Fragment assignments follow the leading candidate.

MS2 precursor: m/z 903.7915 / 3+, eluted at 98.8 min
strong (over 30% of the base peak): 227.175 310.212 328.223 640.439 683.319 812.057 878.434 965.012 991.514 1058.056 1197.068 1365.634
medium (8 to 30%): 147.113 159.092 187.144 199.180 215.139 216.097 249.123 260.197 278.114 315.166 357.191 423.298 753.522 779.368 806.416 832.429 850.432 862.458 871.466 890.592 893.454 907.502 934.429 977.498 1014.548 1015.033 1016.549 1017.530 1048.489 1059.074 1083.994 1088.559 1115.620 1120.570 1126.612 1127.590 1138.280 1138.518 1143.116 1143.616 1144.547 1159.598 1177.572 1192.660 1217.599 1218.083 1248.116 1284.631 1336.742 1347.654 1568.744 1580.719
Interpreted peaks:
- y(1), 147.113
- y(2), 260.197
- y(3)++, 187.144
- y(6), 640.439
- y(7), 753.522
- y(8), 890.592
- y(15)++, 907.502
- y(16)++, 965.012
- y(17)++, 1014.548
- y(18)++, 1058.056
- y(20)++, 1143.116
- b(2), 278.114
- b(18)++, 1083.994
- y(20)++ M+1, 1143.616
Proposed peptides:
- YNM(ox)GLSVDFEQYNELHLPAVILK, probability 0.99
PTMs: oxidation on M3
Molecular formula: C124H189N29O37S
Monoisotopic mass: 2708.3520 Da
Mass error: +0.3 ppm
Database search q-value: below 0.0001
From protein: Rho GTPase activating protein 1 (ARHGAP1, A0AAA9SMB1)
Measured neutral mass: 2708.353 Da

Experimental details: Sample from Bos taurus. Experimental condition: material: testes parenchyma. Digestion protease: trypsin. Precursors were fragmented using HCD; instrument: Q Exactive.